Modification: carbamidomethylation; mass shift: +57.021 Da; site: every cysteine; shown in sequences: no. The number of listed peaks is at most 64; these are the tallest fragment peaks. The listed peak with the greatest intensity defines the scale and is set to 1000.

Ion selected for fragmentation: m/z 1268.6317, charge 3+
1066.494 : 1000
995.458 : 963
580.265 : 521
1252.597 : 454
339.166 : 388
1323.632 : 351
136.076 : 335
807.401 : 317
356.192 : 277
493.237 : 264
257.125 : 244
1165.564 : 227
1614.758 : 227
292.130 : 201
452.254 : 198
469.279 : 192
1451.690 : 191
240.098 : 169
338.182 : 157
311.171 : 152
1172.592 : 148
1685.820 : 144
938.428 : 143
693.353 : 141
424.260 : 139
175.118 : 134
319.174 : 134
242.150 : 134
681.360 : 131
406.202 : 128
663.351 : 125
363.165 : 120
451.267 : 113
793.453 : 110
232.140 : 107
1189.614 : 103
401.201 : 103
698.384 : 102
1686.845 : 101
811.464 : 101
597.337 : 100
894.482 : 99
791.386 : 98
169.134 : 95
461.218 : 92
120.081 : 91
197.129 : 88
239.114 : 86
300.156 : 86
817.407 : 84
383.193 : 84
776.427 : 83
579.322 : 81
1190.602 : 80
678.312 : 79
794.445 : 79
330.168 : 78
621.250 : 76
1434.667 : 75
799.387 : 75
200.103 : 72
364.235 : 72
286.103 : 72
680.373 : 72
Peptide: QQVIQTLTNYLADLTSSELAYQASVAGMNISSSSGR
P(correct): 99%
Modifications: none | Intensity explained: 83% | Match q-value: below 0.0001 | From protein: Protease 3 (ptrA, B4F2F8) | Residues: 566-601 | Precursor neutral mass: 3802.873 Da | Order not fixed by the main ion series: T8-Y10, L11-A20
Fragment annotation: 175.12 is y1; 232.14 is y2; 319.17 is y3; 406.20 is y4; 493.24 is y5; 580.27 is y6; 693.35 is y7; 807.40 is y8; 938.43 is y9; 995.46 is y10; 1066.49 is y11; 1165.56 is y12; 1252.60 is y13; 1323.63 is y14; 1451.69 is y15; 1614.76 is y16; 257.13 is b2; 356.19 is b3; 469.28 is b4; 597.34 is b5; 698.38 is b6; 811.46 is b7; 1189.61 is b10; 1434.67 is y15-NH3; 239.11 is b2-H2O; 240.10 is b2-NH3; 338.18 is b3-H2O; 339.17 is b3-NH3; 451.27 is b4-H2O; 452.25 is b4-NH3; 579.32 is b5-H2O; 680.37 is b6-H2O; 681.36 is b6-NH3; 793.45 is b7-H2O; 794.45 is b7-NH3; 1172.59 is b10-NH3; 200.10 is int. QA; 242.15 is int. IQ; 292.13 is int. YQ; 300.16 is int. LAD; 330.17 is int. DLT; 363.17 is int. AYQ; 401.20 is int. ADLT; 136.08 is imm. Y

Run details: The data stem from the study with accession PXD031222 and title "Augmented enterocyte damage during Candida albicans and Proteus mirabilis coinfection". Species in the dataset: Candida albicans and Proteus mirabilis HI4320. Sample conditions: strain: HI4320; medium: KBM cell culture medium; treatment: none (unconditioned medium); time: 5 h. Proteolysis was carried out with trypsin. The instrument in this experiment was Q Exactive HF.